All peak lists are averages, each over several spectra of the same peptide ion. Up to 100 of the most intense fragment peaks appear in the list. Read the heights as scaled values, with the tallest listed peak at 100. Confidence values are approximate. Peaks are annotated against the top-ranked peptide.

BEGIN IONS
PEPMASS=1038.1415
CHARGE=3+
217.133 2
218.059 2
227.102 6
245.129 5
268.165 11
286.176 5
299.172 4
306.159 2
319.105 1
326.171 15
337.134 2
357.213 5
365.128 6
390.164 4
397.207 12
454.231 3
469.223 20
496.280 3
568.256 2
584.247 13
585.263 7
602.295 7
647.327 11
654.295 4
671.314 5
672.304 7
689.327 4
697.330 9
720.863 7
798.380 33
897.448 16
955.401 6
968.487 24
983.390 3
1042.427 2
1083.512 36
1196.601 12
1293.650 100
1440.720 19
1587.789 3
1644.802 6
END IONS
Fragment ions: [(306.159, "y2"), (469.223, "y3"), (584.247, "y4"), (697.330, "y5"), (798.380, "y6"), (897.448, "y7"), (968.487, "y8"), (1083.512, "y9"), (1196.601, "y10"), (1293.650, "y11"), (647.327, "y11^2+"), (1440.720, "y12"), (720.863, "y12^2+"), (1587.789, "y13"), (1644.802, "y14"), (286.176, "b3"), (357.213, "b4"), (268.165, "b3-H2O"), (454.231, "b5-H2O"), (672.304, "b7-H2O"), (217.133, "int(FP-CO)"), (218.059, "int(C[Carbamidomethyl]G)"), (227.102, "int(PE)"), (245.129, "int(FP)"), (319.105, "int(TC[Carbamidomethyl]G)"), (326.171, "int(PID)"), (365.128, "int(C[Carbamidomethyl]GF)"), (390.164, "int(PEY)"), (397.207, "int(PIDA)"), (496.280, "int(PIDAV)")]
Peptide call: ATIAN[Deamidated]MSPEYGATC[Carbamidomethyl]GFFPIDAVTLDYMR (0.99)
Mods: deamidation on N5 and carbamidomethylation on C14; Explained intensity: 89%; Protein: Aconitate hydratase A (acnA, P25516); Species: Escherichia coli

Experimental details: Source species: Escherichia coli. Fragmentation was done with HCD.